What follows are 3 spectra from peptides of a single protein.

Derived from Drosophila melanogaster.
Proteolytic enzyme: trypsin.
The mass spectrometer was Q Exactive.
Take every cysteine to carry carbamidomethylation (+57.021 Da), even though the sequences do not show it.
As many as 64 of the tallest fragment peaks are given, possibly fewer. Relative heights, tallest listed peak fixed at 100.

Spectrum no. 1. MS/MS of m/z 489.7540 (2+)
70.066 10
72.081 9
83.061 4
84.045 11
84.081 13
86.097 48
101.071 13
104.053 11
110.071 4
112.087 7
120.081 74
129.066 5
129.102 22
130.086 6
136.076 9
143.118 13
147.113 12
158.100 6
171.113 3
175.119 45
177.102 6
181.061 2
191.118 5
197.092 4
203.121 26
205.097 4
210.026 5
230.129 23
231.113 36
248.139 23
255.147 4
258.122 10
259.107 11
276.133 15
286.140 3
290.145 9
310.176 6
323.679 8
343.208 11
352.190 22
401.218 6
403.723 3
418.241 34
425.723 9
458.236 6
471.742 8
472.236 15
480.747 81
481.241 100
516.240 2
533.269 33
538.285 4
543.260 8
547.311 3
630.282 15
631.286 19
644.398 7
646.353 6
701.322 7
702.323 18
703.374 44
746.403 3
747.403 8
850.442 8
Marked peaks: 175.119 y1; 290.145 y2; 418.241 y3; 533.269 y4; 646.353 y5; 323.679 y5^2; 703.374 y6; 352.190 y6^2; 850.442 y7; 425.723 y7^2; 276.133 b2; 401.218 y3-17; 516.240 y4-17; 258.122 b2-18; 259.107 b2-17; 543.260 b5-18; 101.071 a1; 248.139 a2; 480.747 precursor-18^2; 481.241 precursor-17^2; 143.118 internal GL-28; 171.113 internal GL; 177.102 internal FG-28; 205.097 internal FG; 286.140 internal GLD; 472.236 internal LDKD; 84.045 immonium Q-17; 84.081 immonium K-17; 86.097 immonium L/I; 112.087 immonium R-17; 120.081 immonium F
Call: QFGLDKDR [almost certain]

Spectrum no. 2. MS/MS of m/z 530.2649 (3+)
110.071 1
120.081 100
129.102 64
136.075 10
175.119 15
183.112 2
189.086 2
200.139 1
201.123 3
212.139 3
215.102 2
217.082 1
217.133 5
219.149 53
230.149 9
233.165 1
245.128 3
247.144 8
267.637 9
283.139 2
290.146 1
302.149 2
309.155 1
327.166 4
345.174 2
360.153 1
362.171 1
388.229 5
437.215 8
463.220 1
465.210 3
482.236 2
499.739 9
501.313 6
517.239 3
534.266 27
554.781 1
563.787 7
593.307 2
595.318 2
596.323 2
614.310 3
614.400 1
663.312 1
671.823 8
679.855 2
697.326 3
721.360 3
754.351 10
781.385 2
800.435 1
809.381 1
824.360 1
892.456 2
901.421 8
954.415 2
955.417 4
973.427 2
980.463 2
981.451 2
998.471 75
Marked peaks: 175.119 y1; 290.146 y2; 437.215 y3; 534.266 y4; 267.637 y4^2; 697.326 y5; 754.351 y6; 901.421 y7; 998.471 y8; 499.739 y8^2; 563.787 y9^2; 614.310 y10^2; 671.823 y11^2; 721.360 y12^2; 247.144 b2; 362.171 b3; 463.220 b4; 892.456 b8; 517.239 y4-17; 980.463 y8-18; 981.451 y8-17; 554.781 y9-18^2; 663.312 y11-17^2; 219.149 a2; 189.086 internal DT-28; 212.139 internal TK-18; 215.102 internal VD; 217.082 internal DT; 217.133 internal PF-28; 230.149 internal TK; 245.128 internal PF; 302.149 internal PFG; 327.166 internal DTK-18; 345.174 internal DTK; 360.153 internal PFD; 465.210 internal PFGY; 120.081 immonium F; 136.075 immonium Y
Call: FVDTKPFGYPFDR [almost certain]

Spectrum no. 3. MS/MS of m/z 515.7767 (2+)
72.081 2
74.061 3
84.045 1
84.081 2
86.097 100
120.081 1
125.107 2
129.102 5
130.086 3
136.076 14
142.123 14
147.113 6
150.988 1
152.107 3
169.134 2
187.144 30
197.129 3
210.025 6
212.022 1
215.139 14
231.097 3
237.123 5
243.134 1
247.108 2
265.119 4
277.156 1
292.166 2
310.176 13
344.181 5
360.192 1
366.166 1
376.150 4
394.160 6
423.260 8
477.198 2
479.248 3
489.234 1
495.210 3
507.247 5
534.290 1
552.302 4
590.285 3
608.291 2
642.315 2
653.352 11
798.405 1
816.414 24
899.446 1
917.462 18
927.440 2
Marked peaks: 147.113 y1; 310.176 y2; 423.260 y3; 552.302 y4; 653.352 y5; 816.414 y6; 917.462 y7; 215.139 b2; 479.248 b4; 608.291 b5; 129.102 y1-18; 130.086 y1-17; 292.166 y2-18; 534.290 y4-18; 798.405 y6-18; 899.446 y7-18; 197.129 b2-18; 360.192 b3-18; 590.285 b5-18; 187.144 a2; 231.097 internal TE; 237.123 internal TY-28; 243.134 internal EL; 247.108 internal TY-18; 265.119 internal TY; 277.156 internal LY; 344.181 internal TEL; 366.166 internal TYT; 376.150 internal YTE-18; 394.160 internal YTE; 495.210 internal TYTE; 507.247 internal YTEL; 74.061 immonium T; 84.045 immonium E-18; 84.081 immonium K-17; 86.097 immonium L/I; 136.076 immonium Y
Call: ITYTELYK [almost certain]

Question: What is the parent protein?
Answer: Larval serum protein 1 gamma chain (Lsp1gamma, P11997).

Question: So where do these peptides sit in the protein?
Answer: QFGLDKDR (309-316), ITYTELYK (636-643), FVDTKPFGYPFDR (715-727).

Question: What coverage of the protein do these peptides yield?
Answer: Together they cover 29 out of 772 residues (4%).